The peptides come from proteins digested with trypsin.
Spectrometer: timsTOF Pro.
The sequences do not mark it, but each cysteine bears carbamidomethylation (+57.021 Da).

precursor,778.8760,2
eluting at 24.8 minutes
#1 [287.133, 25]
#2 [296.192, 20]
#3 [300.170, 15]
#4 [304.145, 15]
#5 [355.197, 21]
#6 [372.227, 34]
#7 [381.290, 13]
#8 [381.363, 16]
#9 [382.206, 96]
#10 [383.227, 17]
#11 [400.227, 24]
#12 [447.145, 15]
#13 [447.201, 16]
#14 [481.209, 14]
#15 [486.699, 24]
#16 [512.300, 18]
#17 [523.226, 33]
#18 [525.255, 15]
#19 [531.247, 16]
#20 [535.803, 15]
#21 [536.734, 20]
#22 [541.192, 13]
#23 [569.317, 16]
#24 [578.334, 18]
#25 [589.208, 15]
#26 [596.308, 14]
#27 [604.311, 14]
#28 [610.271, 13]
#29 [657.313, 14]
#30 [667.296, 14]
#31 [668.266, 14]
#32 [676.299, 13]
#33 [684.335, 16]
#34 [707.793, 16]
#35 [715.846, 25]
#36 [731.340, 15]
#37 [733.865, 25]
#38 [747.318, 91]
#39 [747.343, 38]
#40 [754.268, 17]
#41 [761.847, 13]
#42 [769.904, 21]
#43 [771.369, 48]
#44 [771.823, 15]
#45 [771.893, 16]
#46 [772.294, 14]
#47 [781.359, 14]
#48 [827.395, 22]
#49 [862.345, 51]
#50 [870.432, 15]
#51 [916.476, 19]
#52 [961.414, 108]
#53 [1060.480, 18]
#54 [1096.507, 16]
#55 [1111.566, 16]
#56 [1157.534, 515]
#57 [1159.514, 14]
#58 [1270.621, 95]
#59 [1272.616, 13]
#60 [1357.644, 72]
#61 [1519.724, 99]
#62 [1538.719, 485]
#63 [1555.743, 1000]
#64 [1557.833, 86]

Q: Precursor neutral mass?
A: 1555.737 Da, which is the difference m/z − 1.00728 multiplied by 2.

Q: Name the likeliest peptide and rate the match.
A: QASLPVVDHSTCSR
Match probability: 0.99
Not ruled out: none

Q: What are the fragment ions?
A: 1157.534 -> y10; 961.414 -> y8; 382.206 -> b4-H2O; 1270.621 -> y11; 747.318 -> y6; 1357.644 -> y12; 862.345 -> y7; 523.226 -> y4; 287.133 -> b3; 578.334 -> b6-H2O; 1060.480 -> y9; 481.209 -> y8++

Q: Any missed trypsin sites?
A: Missed sites: 0.